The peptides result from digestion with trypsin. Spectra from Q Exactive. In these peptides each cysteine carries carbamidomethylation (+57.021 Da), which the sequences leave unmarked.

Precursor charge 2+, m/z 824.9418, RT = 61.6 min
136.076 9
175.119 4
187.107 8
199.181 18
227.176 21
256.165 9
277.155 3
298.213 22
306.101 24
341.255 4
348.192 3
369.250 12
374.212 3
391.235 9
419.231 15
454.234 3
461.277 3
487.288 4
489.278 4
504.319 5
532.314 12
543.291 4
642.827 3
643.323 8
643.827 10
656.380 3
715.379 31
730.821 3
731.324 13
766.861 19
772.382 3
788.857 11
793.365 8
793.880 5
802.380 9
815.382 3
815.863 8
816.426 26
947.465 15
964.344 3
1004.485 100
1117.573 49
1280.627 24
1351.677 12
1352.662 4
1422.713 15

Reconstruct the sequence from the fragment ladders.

Precursor (2+) at m/z 824.9418: neutral mass 1647.869 Da.

y series, C-terminal end first, starting from the mass of water plus a proton (19.018):
y1 175.119: +156.101 = R
y(n) 489.278: +314.159 = possibly K + W (order not shown)
y(n) 715.379: +226.101 = possibly E + P (order not shown)
y(n) 816.426: +101.047 = T
y(n) 947.465: +131.039 = M
y(n) 1004.485: +57.020 = G
y(n) 1117.573: +113.088 = L/I
y(n) 1280.627: +163.054 = Y
y(n) 1351.677: +71.050 = A
y(n) 1422.713: +71.036 = A
From: last y ion; to: whole peptide (MH+); difference: 226.16 = a gap consistent with L/I + L/I

b series, read from the N-terminus, beginning at a proton (1.007):
b2 227.176: +226.169 = a gap consistent with L/I + L/I
b3 298.213: +71.037 = A
b4 369.250: +71.037 = A
b5 532.314: +163.064 = Y

That gives {226.169}AAYLGMT{226.101}{314.159}R; these steps do not settle the rest. L is written for L/I.

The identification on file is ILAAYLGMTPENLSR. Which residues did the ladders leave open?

IL weighs 226.168, for the gap of 226.169.
PE weighs 226.095, for the gap of 226.101.
NLS weighs 314.159, for the gap of 314.159.
Calculated mass 1647.865 Da; observed 1647.869 Da.

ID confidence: 99%
Fragment ions: Y immonium (136.08), y1 (175.12), a2 (199.18), b2 (227.18), internal LAA (256.17), internal YL (277.16), b3 (298.21), a4 (341.26), internal AYL (348.19), b4 (369.25), internal LAAY (419.23), internal PENL (454.23), y4 (489.28), a5 (504.32), b5 (532.31), y6 (715.38), y7 (816.43), y8 (947.47), y9 (1004.49), y10 (1117.57), y11 (1280.63), y12 (1351.68), y13 (1422.71)